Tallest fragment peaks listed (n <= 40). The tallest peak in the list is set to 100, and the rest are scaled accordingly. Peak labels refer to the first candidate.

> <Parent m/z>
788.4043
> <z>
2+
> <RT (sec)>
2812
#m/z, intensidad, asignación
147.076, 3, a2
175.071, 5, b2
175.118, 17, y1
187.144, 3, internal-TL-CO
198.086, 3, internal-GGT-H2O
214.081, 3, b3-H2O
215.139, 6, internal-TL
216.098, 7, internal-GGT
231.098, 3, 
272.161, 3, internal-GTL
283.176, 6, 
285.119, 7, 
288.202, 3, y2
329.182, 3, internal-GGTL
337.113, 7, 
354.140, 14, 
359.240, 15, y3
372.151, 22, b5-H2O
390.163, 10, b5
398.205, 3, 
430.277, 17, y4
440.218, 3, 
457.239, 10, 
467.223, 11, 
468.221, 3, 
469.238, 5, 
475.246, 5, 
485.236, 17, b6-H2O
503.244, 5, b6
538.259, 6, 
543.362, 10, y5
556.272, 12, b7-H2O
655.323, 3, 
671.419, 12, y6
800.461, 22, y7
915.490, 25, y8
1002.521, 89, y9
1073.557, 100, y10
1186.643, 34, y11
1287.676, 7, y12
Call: SSGGTLASDEQLAALR [firm]
Molecular formula: C64H110N20O26; Error: +2.6 ppm; Explained intensity: 84%; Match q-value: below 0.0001; Protein match: Small ribosomal subunit protein bS1 (rpsA, A0A9R0UBF5); Position in protein: 477-492; Precursor neutral mass: 1574.794 Da; Stretches of unproven order: none

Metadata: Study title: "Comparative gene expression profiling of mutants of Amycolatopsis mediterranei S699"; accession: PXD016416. Material from Amycolatopsis mediterranei S699 was analysed. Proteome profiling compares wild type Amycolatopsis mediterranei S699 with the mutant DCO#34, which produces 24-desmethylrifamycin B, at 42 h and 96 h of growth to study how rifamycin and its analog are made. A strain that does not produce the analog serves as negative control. Sample conditions: material: cells. Enzyme: trypsin. The instrument was Q Exactive.